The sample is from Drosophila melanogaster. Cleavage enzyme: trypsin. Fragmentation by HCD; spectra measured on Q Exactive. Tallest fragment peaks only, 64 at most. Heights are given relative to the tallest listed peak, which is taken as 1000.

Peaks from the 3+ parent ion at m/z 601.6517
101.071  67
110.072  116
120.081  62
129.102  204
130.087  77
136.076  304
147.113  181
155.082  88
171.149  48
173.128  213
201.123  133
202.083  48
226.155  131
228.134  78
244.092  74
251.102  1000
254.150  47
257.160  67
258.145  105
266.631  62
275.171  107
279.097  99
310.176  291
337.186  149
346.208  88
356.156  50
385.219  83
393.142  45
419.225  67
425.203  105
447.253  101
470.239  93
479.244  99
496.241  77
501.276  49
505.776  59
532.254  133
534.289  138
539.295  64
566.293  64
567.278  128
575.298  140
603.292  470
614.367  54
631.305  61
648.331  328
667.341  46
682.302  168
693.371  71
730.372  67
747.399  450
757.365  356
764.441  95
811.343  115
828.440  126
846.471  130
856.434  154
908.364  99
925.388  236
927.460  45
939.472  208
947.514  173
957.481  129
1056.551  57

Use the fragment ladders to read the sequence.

Precursor (3+) at m/z 601.6517: neutral mass 1801.933 Da.

y ions in order from the C-terminus, measured from water plus a proton (19.018):
y1 147.113: +128.095 = K
y2 275.171: +128.058 = Q
y3 346.208: +71.037 = A
y4 447.253: +101.045 = T
y5 534.289: +87.036 = S
y6 648.331: +114.042 = N
y7 747.399: +99.068 = V
y8 846.471: +99.072 = V
y9 947.514: +101.043 = T
Delta (MH+ - last y): 855.43 = a stretch that the mass alone does not identify

b ladder as read from the N-terminus, with a proton (1.007) as the base:
b? 385.219: +384.212 = a stretch that the mass alone does not identify
b? 532.254: +147.035 = M(+15.99)
b? 603.292: +71.038 = A
b? 757.365: +154.073 = possibly G + P
b? 856.434: +99.069 = V
b? 957.481: +101.047 = T
b? 1056.551: +99.070 = V

Putting the steps together: [384.212 Da]M[Oxidation]A[154.073 Da]VTVVNSTAQK. This is not a full sequence.

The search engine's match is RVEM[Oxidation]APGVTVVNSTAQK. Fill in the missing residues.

384.212 = RVE (calculated 384.212)
154.073 = PG (calculated 154.074)
The peptide's calculated mass is 1801.936 Da.

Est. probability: 99%
Peaks accounted for: 101.071 -> imm Q; 120.081 -> b2-NH3++; 129.102 -> y1-H2O+; 130.087 -> y1-NH3+; 147.113 -> y1+; 155.082 -> internal PG; 173.128 -> internal VT-CO; 201.123 -> internal VT; 202.083 -> internal NS; 254.150 -> internal PGV; 257.160 -> y2-H2O+; 258.145 -> y2-NH3+; 266.631 -> b4++; 275.171 -> y2+; 346.208 -> y3+; 385.219 -> b3+; 447.253 -> y4+; 470.239 -> b9-H2O++; 479.244 -> b9++; 532.254 -> b4+; 534.289 -> y5+; 539.295 -> b5-CH4SO+; 575.298 -> a5+; 603.292 -> b5+; 631.305 -> y6-NH3+; 648.331 -> y6+; 693.371 -> b7-CH4SO+; 730.372 -> y7-NH3+; 747.399 -> y7+; 757.365 -> b7+; 828.440 -> a8+; 846.471 -> y8+; 856.434 -> b8+; 939.472 -> b9-H2O+; 947.514 -> y9+; 957.481 -> b9+; 1056.551 -> b10+